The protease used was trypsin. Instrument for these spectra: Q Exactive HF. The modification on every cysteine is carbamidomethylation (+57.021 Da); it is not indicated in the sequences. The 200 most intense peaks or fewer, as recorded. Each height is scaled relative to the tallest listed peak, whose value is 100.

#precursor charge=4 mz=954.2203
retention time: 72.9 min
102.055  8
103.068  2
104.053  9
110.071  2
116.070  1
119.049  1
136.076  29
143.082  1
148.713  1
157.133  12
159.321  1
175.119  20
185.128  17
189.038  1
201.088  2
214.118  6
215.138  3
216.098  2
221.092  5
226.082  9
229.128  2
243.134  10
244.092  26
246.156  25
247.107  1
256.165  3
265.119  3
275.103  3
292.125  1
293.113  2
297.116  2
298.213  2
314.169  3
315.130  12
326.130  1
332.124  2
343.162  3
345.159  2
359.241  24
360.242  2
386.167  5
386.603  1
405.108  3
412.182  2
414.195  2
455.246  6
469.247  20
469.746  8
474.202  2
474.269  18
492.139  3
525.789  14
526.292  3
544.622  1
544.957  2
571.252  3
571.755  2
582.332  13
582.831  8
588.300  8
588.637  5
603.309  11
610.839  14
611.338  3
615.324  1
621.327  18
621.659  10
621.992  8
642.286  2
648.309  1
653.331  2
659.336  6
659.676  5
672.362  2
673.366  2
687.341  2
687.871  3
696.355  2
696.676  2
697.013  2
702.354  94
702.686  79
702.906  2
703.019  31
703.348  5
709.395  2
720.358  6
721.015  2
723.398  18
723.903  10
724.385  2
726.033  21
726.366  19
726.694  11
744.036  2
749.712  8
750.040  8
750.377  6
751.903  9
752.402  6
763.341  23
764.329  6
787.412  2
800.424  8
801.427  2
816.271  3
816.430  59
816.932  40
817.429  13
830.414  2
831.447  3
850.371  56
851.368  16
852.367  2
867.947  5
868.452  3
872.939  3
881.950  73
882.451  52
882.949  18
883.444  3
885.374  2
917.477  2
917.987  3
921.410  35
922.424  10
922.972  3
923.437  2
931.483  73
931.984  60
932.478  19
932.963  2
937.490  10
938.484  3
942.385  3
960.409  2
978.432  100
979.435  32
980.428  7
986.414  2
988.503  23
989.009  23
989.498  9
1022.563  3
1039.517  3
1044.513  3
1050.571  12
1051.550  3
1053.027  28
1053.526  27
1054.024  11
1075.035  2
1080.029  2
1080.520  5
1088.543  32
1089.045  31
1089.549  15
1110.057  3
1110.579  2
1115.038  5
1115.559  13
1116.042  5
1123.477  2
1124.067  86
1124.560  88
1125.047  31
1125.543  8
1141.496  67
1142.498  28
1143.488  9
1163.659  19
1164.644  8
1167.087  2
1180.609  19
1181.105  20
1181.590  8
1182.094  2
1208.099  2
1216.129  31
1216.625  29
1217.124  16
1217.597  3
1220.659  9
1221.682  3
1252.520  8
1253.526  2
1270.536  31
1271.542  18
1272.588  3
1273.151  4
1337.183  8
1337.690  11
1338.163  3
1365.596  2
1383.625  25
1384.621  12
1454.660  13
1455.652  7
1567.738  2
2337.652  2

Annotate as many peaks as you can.
102.055 [Imm-E], 104.053 [Imm-M], 110.071 [Imm-H], 136.076 [Imm-Y], 143.082 [internal AA], 157.133 [internal AL-CO], 175.119 [y1], 185.128 [internal AL], 201.088 [internal EA], 214.118 [internal VN], 215.138 [internal LE-CO], 216.098 [internal GAS], 221.092 [internal YG], 226.082 [internal NE-H2O], 229.128 [y2-NH3], 243.134 [internal LE], 244.092 [internal NE], 246.156 [y2], 256.165 [internal AAL], 265.119 [internal EY-CO], 275.103 [internal EY-H2O], 293.113 [internal EY], 298.213 [internal LAL], 314.169 [internal ALE], 315.130 [internal NEA], 343.162 [internal VNE], 345.159 [internal MVN], 359.241 [y3], 360.242 [y3 M+1], 386.167 [internal NEAA], 405.108 [internal CED], 412.182 [internal PGAGE], 469.247 [b9 2+], 469.746 [b9 2+ M+1], 474.202 [internal EMVN], 474.269 [y4], 492.139 [internal SCED], 525.789 [b10 2+], 526.292 [b10 2+ M+1], 544.622 [b17 3+], 544.957 [b17 3+ M+1], 571.252 [y10 2+], 571.755 [y10 2+ M+1], 582.332 [b11 2+], 582.831 [b11 2+ M+1], 588.300 [b18 3+], 588.637 [b18 3+ M+1], 603.309 [y5], 610.839 [b12 2+], 611.338 [b12 2+ M+1], 621.327 [b19 3+], 621.659 [b19 3+ M+1], 621.992 [b19 3+ M+2], 659.336 [b20 3+], 659.676 [b20 3+ M+1], 672.362 [b6], 673.366 [b6 M+1], 687.871 [b14 2+], 702.354 [b21 3+], 702.686 [b21 3+ M+1], 703.019 [b21 3+ M+2], 703.348 [b21 3+ M+3], 723.398 [b15 2+], 723.903 [b15 2+ M+1], 726.033 [b22 3+], 726.366 [b22 3+ M+1], 726.694 [b22 3+ M+2], 749.712 [b23 3+], 751.903 [b16 2+], 752.402 [b16 2+ M+1], 763.341 [y6], 787.412 [b24 3+], 800.424 [b8], 801.427 [b8 M+1], 816.430 [b17 2+], 816.932 [b17 2+ M+1], 817.429 [b17 2+ M+2], 850.371 [y7], 851.368 [y7 M+1], 852.367 [y7 M+2], 872.939 [b18-H2O 2+], 881.950 [b18 2+], 882.451 [b18 2+ M+1], 882.949 [b18 2+ M+2], 883.444 [b18 2+ M+3], 921.410 [y8], 922.972 [b19-NH3 2+], 931.483 [b19 2+], 931.984 [b19 2+ M+1], 932.478 [b19 2+ M+2], 937.490 [b9], 960.409 [y9-H2O], 978.432 [y9], 979.435 [y9 M+1], 988.503 [b20 2+], 989.009 [b20 2+ M+1], 1044.513 [b21-NH3 2+], 1050.571 [b10], 1053.027 [b21 2+], 1053.526 [b21 2+ M+1], 1054.024 [b21 2+ M+2], 1080.029 [b22-NH3 2+], 1088.543 [b22 2+], 1089.045 [b22 2+ M+1], 1089.549 [b22 2+ M+2], 1115.559 [b23-NH3 2+], 1123.477 [y10-H2O], 1124.067 [b23 2+], 1124.560 [b23 2+ M+1], 1141.496 [y10], 1142.498 [y10 M+1], 1163.659 [b11], 1180.609 [b24 2+], 1181.105 [b24 2+ M+1], 1216.129 [b25 2+], 1216.625 [b25 2+ M+1], 1217.124 [b25 2+ M+2], 1220.659 [b12], 1252.520 [y11-H2O], 1253.526 [y11-H2O M+1], 1270.536 [y11], 1271.542 [y11 M+1], 1337.183 [b27 2+], 1337.690 [b27 2+ M+1], 1365.596 [y12-H2O], 1383.625 [y12], 1384.621 [y12 M+1], 1454.660 [y13], 1455.652 [y13 M+1], 1567.738 [y14]

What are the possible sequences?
{"STDRVLGAHILGPGAGEMVNEAALALEYGASCEDIAR": "firm, 99%"}

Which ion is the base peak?
m/z 978.432 represents y9, namely the last 9 residues (GASCEDIAR), charge 1+.

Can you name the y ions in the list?
y1, y2, y3, y4, y5, y6, y7, y8, y9, y10, y11, y12, y13 and y14.

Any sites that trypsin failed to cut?
Missed cleavage count: 1; located after R4.

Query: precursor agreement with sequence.
The error is +1.6 ppm relative to the theoretical m/z of 954.2188.